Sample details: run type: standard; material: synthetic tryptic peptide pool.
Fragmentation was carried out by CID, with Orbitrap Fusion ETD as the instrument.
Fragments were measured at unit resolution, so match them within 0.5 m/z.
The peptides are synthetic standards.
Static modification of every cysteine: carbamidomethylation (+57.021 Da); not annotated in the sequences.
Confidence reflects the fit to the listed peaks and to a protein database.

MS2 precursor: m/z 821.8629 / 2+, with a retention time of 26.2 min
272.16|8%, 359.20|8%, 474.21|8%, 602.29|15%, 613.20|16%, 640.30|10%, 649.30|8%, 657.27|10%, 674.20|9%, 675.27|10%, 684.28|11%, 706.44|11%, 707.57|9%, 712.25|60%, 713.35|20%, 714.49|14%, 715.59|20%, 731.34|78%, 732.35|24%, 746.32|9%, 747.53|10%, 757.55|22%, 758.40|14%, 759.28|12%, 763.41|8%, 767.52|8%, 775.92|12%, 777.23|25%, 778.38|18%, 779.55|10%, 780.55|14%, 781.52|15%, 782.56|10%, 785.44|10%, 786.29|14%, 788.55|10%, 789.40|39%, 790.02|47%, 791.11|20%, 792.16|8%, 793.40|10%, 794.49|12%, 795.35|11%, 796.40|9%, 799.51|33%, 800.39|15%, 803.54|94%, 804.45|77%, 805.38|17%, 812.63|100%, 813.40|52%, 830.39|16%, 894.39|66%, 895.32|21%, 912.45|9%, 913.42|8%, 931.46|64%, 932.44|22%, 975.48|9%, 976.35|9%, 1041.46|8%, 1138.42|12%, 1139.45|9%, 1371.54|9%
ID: (-17.03)-QDEEQVTVEQDSPR
Conf.: very high
Modifications: cyclisation to pyroglutamate on the N-terminus | Molecular formula: C66H103N19O30 | Monoisotopic mass: 1641.7118 Da | Error: -0.4 ppm | Explained intensity: 38% | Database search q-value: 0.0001 | Residues the ladder does not order: Q1-Q5, P13-R14
Peak labels:
| m/z | ion |
|---|---|
| 272.16 | y2 |
| 359.20 | y3 |
| 474.21 | y4 |
| 602.29 | y5 |
| 613.20 | b5 |
| 684.28 | a6 |
| 712.25 | b6 |
| 731.34 | y6 |
| 732.35 | y6 13C |
| 812.63 | precursor-H2O++ |
| 830.39 | y7 |
| 894.39 | b8-H2O |
| 912.45 | b8 |
| 931.46 | y8 |
| 932.44 | y8 13C |
| 1041.46 | b9 |
| 1371.54 | b12 |